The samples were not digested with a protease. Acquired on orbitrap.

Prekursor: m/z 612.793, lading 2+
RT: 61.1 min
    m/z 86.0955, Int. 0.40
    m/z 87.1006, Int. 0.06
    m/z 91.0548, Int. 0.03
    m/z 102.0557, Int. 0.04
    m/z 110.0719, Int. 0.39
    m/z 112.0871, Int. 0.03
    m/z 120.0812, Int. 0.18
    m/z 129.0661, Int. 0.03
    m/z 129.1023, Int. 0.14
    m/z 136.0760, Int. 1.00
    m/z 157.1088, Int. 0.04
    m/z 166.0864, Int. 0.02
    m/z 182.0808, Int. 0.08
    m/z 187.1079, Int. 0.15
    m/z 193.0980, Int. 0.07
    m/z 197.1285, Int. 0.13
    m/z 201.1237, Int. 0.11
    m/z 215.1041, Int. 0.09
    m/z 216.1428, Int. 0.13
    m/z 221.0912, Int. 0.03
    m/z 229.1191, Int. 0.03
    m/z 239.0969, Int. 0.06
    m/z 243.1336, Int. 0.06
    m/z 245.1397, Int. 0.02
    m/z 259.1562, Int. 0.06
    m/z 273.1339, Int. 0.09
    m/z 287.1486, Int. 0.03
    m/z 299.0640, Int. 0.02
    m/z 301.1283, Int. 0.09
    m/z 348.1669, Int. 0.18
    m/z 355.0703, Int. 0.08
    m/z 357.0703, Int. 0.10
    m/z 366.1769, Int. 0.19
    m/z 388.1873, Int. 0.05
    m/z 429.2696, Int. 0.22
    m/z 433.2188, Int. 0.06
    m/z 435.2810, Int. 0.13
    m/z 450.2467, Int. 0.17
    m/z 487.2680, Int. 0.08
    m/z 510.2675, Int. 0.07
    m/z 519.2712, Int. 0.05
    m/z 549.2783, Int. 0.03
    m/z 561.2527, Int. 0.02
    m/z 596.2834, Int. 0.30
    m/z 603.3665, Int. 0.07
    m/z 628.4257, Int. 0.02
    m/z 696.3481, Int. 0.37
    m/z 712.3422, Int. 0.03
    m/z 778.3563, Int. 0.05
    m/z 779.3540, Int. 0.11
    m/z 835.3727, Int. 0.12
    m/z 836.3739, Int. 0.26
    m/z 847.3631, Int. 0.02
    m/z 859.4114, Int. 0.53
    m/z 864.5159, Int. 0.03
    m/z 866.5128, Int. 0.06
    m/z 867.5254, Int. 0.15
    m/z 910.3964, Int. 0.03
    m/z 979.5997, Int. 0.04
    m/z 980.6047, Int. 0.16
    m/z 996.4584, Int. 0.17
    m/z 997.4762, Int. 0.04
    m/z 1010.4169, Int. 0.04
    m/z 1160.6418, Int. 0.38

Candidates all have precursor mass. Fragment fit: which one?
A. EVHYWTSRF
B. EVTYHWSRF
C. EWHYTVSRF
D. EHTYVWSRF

Answer: A, EVHYWTSRF. Matched fragment ions of the b and y series: 6 for A, 3 for B, 1 for C and 1 for D.

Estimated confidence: very strong, 98%
Fragment ions: 102.0557 is a1, 110.0719 is immonium H, 112.0871 is immonium R-NH3, 120.0812 is immonium F, 136.0760 is immonium Y, 166.0864 is y1, 201.1237 is a2, 229.1191 is b2, 273.1339 is internal HY-CO, 301.1283 is internal HY, 348.1669 is b3-H2O, 366.1769 is b3, 510.2675 is y4, 696.3481 is y5, 859.4114 is y6